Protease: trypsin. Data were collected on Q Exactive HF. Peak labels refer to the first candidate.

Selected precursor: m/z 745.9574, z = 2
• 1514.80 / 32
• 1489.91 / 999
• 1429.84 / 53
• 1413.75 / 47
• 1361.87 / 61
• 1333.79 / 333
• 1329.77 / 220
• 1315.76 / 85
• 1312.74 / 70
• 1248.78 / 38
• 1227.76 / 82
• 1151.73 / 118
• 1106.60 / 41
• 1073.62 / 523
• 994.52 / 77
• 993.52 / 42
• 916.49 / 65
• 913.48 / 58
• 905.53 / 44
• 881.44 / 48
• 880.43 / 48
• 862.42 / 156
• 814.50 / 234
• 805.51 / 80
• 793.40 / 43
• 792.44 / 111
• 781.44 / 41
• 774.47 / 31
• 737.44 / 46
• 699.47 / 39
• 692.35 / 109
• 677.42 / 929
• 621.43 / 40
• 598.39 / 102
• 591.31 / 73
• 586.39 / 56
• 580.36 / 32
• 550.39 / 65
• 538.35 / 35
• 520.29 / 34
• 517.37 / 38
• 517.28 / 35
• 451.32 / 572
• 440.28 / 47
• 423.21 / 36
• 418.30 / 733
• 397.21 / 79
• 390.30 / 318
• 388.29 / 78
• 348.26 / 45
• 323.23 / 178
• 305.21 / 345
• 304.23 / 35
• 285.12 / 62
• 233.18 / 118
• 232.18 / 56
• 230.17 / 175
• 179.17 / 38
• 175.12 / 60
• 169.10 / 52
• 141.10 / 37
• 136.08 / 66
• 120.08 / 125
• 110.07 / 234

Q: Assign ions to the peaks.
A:
- 451.32: y1 +K[TMTpro]
- 580.36: y2 +E
- 677.42: y3 +P
- 792.44: y4 +D
- 905.53: y5 +L
- 1073.62: y7 +PA
- 418.30: b1 +[TMTpro]-I
- 586.39: b3 +PA
- 699.47: b4 +L
- 814.50: b5 +D
- 390.30: a1
- 737.44: precursor-NH3^2
- 141.10: internal PA-CO
- 169.10: internal PA
- 397.21: internal PALD
- 305.21: cleaved tag

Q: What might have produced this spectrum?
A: [TMTpro]-IPALDPEK[TMTpro]
Certainty: firm, 99%
Competing matches: -

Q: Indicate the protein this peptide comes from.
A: Receptor tyrosine-protein kinase erbB-3 (Erbb3, Q62799), residues 376 to 383.